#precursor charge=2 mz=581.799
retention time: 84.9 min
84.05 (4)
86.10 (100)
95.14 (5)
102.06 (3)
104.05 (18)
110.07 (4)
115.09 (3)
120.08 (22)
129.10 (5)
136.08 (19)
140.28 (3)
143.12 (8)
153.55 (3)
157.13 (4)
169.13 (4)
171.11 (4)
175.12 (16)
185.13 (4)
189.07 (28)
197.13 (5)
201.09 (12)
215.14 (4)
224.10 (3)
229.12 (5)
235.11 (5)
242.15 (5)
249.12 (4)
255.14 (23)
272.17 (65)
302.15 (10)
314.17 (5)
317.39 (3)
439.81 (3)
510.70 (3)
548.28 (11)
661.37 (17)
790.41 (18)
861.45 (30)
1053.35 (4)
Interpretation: MGIAELFEPR (almost certain, 99%)
Modified residues: none | Formula: C52H83N13O15S | Matched intensity: 83% | From protein: Rab GDP-dissociation inhibitor (GDI1, P39958) | Protein's organism: Saccharomyces cerevisiae | Precursor neutral mass: 1161.583 Da | Residues whose order the peaks leave open: M1-G2, F7-E8
Ion assignments: immonium E-H2O at 84.05, immonium L/I at 86.10, immonium E at 102.06, immonium M at 104.05, immonium F at 120.08, GI-CO internal at 143.12, IA-CO internal at 157.13, GI internal at 171.11, y1 at 175.12, IA internal at 185.13, b2 at 189.07, AE internal at 201.09, GIA internal at 242.15, y2-NH3 at 255.14, y2 at 272.17, b3 at 302.15, IAE internal at 314.17, y4 at 548.28, y5 at 661.37, y6 at 790.41, y7 at 861.45

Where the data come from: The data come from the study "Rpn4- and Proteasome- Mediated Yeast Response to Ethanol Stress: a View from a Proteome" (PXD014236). The sample was prepared from Saccharomyces cerevisiae. Baker's yeast strains (wild type, RPN4 deletion, and reduced-proteasome PRE1 promoter mutant) were exposed briefly to ethanol. The proteomes were compared to see how the ubiquitin-proteasome system and Rpn4 shape the ethanol stress response. Sample details: medium: YPD. Digestion: trypsin. What were the spectra measured on? Q Exactive HF.